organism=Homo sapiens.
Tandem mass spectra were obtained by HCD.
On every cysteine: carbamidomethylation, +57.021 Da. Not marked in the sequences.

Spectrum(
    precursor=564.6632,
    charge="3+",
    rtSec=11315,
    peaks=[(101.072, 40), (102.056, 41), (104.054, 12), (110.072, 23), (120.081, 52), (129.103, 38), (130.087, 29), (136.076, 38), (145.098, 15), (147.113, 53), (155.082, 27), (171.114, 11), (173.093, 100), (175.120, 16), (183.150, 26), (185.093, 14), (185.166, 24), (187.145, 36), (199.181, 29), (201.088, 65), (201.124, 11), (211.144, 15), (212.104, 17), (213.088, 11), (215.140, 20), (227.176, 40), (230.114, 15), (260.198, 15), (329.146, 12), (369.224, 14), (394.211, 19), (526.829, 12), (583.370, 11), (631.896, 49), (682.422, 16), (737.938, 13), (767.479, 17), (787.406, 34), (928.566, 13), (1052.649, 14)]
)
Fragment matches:
a2: 173.093
b2: 201.088
y1: 147.113
y12++: 631.896
Imm-E: 102.056
int. LI: 227.176
Imm-Q: 101.072
y1-H2O: 129.103
y3++: 187.145
y1-NH3: 130.087
int. LI-CO: 199.181
int. PL-CO: 183.150
Imm-H: 110.072
int. LT: 215.140
y7: 767.479
int. QT-H2O: 212.104
y13++: 682.422
int. QT: 230.114
y2: 260.198
int. PL: 211.144
y10: 1052.649
y14-NH3++: 737.938
y10++: 526.829
b3: 329.146
int. VA: 171.114
y11++: 583.370
int. SL: 201.124
First choice: AEQTPLTALHVASLIK (confidence 99%)
Elemental formula: C76H130N20O23
Theoretical neutral mass: 1690.9618 Da
Explained intensity: 73%
Organism: Homo sapiens
Observed mass: 1690.968 Da